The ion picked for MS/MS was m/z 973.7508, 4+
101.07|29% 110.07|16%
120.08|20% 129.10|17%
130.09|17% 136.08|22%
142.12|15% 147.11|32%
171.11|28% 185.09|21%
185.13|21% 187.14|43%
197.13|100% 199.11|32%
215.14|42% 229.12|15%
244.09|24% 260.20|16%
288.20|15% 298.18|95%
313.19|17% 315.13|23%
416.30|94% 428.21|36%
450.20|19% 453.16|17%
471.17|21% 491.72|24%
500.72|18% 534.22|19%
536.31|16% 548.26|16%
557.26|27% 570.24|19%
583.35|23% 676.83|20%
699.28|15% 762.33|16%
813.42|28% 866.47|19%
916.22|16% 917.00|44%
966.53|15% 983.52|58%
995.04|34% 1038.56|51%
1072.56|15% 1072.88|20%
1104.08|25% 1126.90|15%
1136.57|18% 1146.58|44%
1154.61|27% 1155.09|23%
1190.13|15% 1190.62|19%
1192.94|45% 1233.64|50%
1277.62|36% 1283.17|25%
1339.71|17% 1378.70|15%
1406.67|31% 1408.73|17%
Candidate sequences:
- LTTPTYGDLN[Deamidated]HLVSATMSGVTTCLRFPGQLNADLRK (possible, 60%)
- LTTPTYGDLNHLVSATMSGVTTCLRFPGQLNADLRK at M+1 (unlikely, 15%)
- another sequence or form (unlikely, 25%)
Either deamidation, or the instrument picked a heavier isotope.
Precursor neutral mass: 3890.974 Da
Peak identities (best match):
mz,ion
101.07,Q immonium
110.07,H immonium
120.08,F immonium
129.10,y1-H2O
130.09,y1-NH3
136.08,Y immonium
147.11,y1
171.11,internal-TP-CO
187.14,a2
197.13,b2-H2O
199.11,internal-TP
215.14,b2
229.12,internal-DL
298.18,b3-H2O
416.30,y3
866.47,y15^2
917.00,y16^2
966.53,y17^2
995.04,y18^2
1038.56,y19^2
1072.56,y30^3
1104.08,y20^2
1126.90,y31^3
1154.61,y21^2
1190.13,y22^2
1192.94,y33^3
1233.64,y23^2
1283.17,y24^2
1339.71,y25^2
1408.73,b13-H2O

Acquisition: Organism of origin: Mus musculus. Proteolytic enzyme: trypsin. The instrument was Q Exactive HF, and the fragmentation method was HCD.